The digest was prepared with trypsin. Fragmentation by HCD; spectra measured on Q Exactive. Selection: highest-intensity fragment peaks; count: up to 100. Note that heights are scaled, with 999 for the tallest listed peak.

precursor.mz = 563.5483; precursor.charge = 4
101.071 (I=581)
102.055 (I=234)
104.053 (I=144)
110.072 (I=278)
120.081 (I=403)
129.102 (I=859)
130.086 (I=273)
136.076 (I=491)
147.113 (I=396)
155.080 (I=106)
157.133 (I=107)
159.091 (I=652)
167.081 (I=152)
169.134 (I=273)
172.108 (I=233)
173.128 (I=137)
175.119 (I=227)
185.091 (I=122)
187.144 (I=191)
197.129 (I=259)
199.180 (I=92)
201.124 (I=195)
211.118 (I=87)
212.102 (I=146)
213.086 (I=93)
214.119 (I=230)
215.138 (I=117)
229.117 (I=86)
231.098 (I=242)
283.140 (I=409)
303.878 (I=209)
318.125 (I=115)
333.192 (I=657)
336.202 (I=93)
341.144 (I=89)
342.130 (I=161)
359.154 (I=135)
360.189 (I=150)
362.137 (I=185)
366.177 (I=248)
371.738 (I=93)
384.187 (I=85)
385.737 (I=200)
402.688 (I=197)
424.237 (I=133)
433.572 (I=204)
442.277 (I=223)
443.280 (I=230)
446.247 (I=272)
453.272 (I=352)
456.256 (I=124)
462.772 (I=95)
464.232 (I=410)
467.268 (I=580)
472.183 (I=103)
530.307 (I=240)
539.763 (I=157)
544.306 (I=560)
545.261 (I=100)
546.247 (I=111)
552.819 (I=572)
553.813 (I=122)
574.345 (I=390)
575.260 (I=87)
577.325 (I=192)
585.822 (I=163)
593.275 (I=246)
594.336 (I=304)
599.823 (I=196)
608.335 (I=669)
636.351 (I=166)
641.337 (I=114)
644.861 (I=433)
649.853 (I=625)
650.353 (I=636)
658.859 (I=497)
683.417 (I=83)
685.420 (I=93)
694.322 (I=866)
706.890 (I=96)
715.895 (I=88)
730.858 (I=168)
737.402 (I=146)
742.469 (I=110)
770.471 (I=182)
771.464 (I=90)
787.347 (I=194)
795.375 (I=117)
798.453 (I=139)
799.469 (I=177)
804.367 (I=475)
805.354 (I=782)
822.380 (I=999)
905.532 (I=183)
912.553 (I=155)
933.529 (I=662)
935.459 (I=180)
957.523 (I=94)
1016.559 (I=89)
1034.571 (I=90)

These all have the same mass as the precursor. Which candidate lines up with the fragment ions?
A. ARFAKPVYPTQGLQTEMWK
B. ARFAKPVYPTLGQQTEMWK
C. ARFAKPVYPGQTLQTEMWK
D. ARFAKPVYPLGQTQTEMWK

C, i.e. ARFAKPVYPGQTLQTEMWK. Matched b and y ions: 15 for A, 13 for B, 17 for C and 13 for D.

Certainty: 0.99
Peak labels: Imm-Q = 101.071, Imm-E = 102.055, Imm-M = 104.053, Imm-F = 120.081, y_1-H2O = 129.102, y_1-NH3 = 130.086, Imm-Y = 136.076, y_1 = 147.113, int(PG) = 155.080, Imm-W = 159.091, int(PV-CO) = 169.134, int(TL-CO) = 187.144, int(PV) = 197.129, b_2-NH3 = 211.118, int(TE-H2O) = 213.086, int(TL) = 215.138, int(TE) = 231.098, int(PGQ) = 283.140, int(MW) = 318.125, y_2 = 333.192, b_6++ = 336.202, int(QTE-H2O) = 341.144, int(QTE) = 359.154, int(PVY) = 360.189, int(TEM) = 362.137, int(PGQT) = 384.187, b_7++ = 385.737, y_6-H2O++ = 402.688, b_4 = 446.247, y_3 = 464.232, b_8++ = 467.268, b_10++ = 544.306, b_5 = 574.345, y_4-H2O = 575.260, y_4 = 593.275, b_11-NH3++ = 599.823, b_11++ = 608.335, b_12-H2O++ = 649.853, b_12-H2O++ isotope = 650.353, b_12++ = 658.859, y_5 = 694.322, b_13-NH3++ = 706.890, a_7 = 742.469, b_7 = 770.471, y_6-H2O = 804.367, y_6-NH3 = 805.354, y_6 = 822.380, a_8 = 905.532, b_8 = 933.529, y_7 = 935.459